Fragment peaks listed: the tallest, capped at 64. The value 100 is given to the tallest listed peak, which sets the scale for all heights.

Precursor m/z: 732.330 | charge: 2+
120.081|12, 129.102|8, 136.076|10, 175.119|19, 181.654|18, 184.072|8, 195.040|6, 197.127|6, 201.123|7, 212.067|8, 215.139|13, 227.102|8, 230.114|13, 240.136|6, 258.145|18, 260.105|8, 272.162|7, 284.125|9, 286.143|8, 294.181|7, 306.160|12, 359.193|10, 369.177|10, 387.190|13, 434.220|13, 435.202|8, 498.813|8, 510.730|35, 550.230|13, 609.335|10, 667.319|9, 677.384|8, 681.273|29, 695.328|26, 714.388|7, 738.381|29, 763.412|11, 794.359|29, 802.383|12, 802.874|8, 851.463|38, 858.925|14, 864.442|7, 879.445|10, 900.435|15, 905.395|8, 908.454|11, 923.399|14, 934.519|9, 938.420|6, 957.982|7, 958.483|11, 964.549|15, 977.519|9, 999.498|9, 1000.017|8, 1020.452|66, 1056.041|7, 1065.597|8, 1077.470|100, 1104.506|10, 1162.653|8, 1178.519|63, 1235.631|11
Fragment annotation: y9 (1077.470) | y8 (1020.452) | y10 (1178.519) | y8^2 (510.730) | y6 (794.359) | y5 (681.273) | y1 (175.119) | a3 (258.145) | y7 (923.399) | b4 (387.190) | IT internal (215.139) | y4 (550.230) | y2 (306.160) | a4 (359.193) | b4-18 (369.177) | GPE internal (284.125) | PE internal (227.102) | b3 (286.143) | y7-18 (905.395) | y3 (435.202) | GIT internal (272.162) | IT-18 internal (197.127)
Proposed sequence: N[Deamidated]GITGPELMDEMR - highly likely
PTMs: deamidation on N1
Calculated mass: 1462.6432 Da
Share of listed intensity explained: 52%
Bonds covered: 10 of 12
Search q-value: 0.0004
Protein match: Thioredoxin reductase (trxB, P9WHH1)
Location: 66-78
Species: Mycobacterium tuberculosis
Neutral mass: 1462.645 Da
Order not fixed by the main ion series: N1-I3

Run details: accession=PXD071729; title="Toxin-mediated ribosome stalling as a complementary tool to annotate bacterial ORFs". The sample material stems from Mycobacterium tuberculosis H37Rv. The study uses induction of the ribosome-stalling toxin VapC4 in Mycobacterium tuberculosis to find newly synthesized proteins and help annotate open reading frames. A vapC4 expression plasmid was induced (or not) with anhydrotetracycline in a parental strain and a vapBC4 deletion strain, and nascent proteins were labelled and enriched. The digesting enzyme was trypsin. MS instrument: Orbitrap Eclipse.